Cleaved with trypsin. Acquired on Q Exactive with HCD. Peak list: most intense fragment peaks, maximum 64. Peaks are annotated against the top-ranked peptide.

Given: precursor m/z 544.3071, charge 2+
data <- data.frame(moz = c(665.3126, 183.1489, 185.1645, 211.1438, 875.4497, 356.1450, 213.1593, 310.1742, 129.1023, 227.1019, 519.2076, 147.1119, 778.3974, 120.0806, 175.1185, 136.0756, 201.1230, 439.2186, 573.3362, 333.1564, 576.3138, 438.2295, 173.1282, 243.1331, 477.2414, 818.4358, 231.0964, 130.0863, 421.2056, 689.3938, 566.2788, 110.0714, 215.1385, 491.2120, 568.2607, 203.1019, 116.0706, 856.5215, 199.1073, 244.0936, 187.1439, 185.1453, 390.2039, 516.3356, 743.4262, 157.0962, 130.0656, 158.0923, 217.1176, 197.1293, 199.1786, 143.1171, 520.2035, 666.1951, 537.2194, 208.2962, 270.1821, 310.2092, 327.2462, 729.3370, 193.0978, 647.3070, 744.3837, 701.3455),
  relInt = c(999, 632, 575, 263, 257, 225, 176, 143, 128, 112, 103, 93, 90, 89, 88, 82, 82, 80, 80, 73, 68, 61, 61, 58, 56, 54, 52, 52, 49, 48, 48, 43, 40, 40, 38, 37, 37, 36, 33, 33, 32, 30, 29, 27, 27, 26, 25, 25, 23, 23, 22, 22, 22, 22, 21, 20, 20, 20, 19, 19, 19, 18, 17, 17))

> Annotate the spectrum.
y1+	147.11
y2+	310.17
y3+	439.22
y4+	568.26
y5+	665.31
y5++	333.16
y6+	778.40
y7+	875.45
y7++	438.23
b2+	213.16
b3+	310.21
y1-H2O+	129.10
y1-NH3+	130.09
y3-H2O+	421.21
y5-H2O+	647.31
a2+	185.16
internal LP-CO	183.15
internal PE-CO	199.11
internal LP	211.14
internal PE	227.10
internal PEE	356.15
internal PEEY	519.21
internal PLPEE	566.28
Y immonium	136.08

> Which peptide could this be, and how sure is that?
VLPLPEEYK
Posterior probability: 99%

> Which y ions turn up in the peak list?
y1, y2, y3, y4, y5, y6 and y7.